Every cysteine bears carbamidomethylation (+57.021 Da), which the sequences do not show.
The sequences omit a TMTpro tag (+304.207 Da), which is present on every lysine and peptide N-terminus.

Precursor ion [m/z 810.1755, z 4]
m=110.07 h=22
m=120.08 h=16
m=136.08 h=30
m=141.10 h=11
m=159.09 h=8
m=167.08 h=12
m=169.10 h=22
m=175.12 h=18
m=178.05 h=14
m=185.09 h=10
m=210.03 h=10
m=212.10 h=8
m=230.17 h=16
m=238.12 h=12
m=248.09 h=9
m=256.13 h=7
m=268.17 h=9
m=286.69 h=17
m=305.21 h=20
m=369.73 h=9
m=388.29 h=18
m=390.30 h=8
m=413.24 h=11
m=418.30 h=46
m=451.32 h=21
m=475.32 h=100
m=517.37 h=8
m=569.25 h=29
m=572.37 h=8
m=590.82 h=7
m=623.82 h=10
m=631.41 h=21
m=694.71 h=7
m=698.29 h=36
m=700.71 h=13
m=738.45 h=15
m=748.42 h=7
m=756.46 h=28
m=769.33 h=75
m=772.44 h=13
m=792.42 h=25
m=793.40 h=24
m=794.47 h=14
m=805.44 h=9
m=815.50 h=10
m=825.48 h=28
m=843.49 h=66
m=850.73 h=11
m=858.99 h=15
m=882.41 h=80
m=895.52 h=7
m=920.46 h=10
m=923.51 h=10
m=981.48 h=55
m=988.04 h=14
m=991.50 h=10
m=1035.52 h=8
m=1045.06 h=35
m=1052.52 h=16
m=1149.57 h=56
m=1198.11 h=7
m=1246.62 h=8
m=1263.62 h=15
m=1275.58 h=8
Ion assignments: 175.12 [y1]; 569.25 [y4]; 698.29 [y5]; 769.33 [y6]; 882.41 [y7]; 981.48 [y8]; 1052.52 [y9]; 1149.57 [y10]; 1263.62 [y11]; 418.30 [b1]; 475.32 [b2]; 572.37 [b3]; 756.46 [b5]; 843.49 [b6]; 858.99 [b12^2]; 923.51 [b13^2]; 988.04 [b14^2]; 1045.06 [b15^2]; 738.45 [b5-18]; 825.48 [b6-18]; 390.30 [a1]; 815.50 [a6]; 141.10 [internal PA-28]; 167.08 [internal PS-18]; 169.10 [internal PA]; 185.09 [internal PS]; 212.10 [internal NP]; 238.12 [internal PSA-18]; 256.13 [internal PSA]; 268.17 [internal PAV]; 748.42 [internal ADKE]; 805.44 [internal KEEN]; 120.08 [immonium F]; 305.21 [whole tag]
Proposed peptides:
* LGPPSSPSAADKEENPAVLAESCFR [confident, 99%]
Chemical formula: C128[13C]14H227N33[15N]4O46S
Calculated mass: 3236.6633 Da
Precursor error: +3.0 ppm
Intensity explained: 69%
From protein: Protein EFR3 homolog A (Efr3a, Q8BG67)
Location: 215-239
Taxon: Mus musculus
Stretches of unproven order: P4-S5, P7-K12, S22-F24

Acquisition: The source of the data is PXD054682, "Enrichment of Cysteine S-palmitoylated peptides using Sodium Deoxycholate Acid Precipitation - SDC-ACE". Species in the dataset: Acyrthosiphon pisum and Mus musculus. Conditions of this sample: material: tissue membrane protein fraction (pooled TMT mix of six tissues); tmt channels: kidney, heart, brain, liver, brown adipose tissue, white adipose tissue (2 replicates each), tissue mixture; extract: SDC-ACE enriched de-palmitoylated peptides; method: TMTpro labelling, high pH RP fractionation, Orbitrap Exploris 480, HCD; fraction: high pH fraction 05. Proteolysis was carried out with trypsin. These are HCD spectra.